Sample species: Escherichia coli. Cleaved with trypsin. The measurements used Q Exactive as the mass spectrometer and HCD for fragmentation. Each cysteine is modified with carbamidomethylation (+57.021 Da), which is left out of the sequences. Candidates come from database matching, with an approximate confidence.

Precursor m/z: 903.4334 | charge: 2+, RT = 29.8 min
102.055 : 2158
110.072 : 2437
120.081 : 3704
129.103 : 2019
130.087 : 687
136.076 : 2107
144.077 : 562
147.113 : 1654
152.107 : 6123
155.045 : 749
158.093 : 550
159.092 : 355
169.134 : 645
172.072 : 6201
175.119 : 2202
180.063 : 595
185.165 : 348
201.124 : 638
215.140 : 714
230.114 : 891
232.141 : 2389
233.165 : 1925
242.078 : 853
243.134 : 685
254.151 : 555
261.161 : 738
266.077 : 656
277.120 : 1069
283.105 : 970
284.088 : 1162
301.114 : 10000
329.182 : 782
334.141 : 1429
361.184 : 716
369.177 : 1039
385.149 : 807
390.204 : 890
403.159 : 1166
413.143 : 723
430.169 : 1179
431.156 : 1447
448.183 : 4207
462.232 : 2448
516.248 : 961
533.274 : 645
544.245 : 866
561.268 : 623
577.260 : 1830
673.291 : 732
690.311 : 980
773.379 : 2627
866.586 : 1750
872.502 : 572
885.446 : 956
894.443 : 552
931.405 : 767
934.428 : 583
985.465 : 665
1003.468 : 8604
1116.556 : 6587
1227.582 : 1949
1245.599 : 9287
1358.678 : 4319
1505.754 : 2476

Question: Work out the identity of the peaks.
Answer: 175.119 y1; 232.141 y2; 361.184 y3; 462.232 y4; 577.260 y5; 773.379 y6; 1003.468 y8; 1116.556 y9; 1245.599 y10; 1358.678 y11; 1505.754 y12; 172.072 b2; 301.114 b3; 448.183 b4; 561.268 b5; 690.311 b6; 158.093 y1-NH3; 985.465 y8-H2O; 1227.582 y10-H2O; 155.045 b2-NH3; 283.105 b3-H2O; 284.088 b3-NH3; 430.169 b4-H2O; 431.156 b4-NH3; 544.245 b5-NH3; 144.077 a2; 533.274 a5; 215.140 int(IT); 233.165 int(FI-CO); 243.134 int(IE); 261.161 int(FI); 277.120 int(EF); 334.141 int(GEF); 390.204 int(EFI); 102.055 imm(E); 120.081 imm(F)

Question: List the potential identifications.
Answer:
1. NGEFIEITEK[Crotonyl]DTEGR: 99%

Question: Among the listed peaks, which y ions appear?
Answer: y1, y2, y3, y4, y5, y6, y8, y9, y10, y11 and y12.

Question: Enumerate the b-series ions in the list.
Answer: b2, b3, b4, b5 and b6.

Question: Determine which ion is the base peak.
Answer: The ion observed at m/z 301.114 is b3. It represents the first 3 residues (NGE), charge 1+.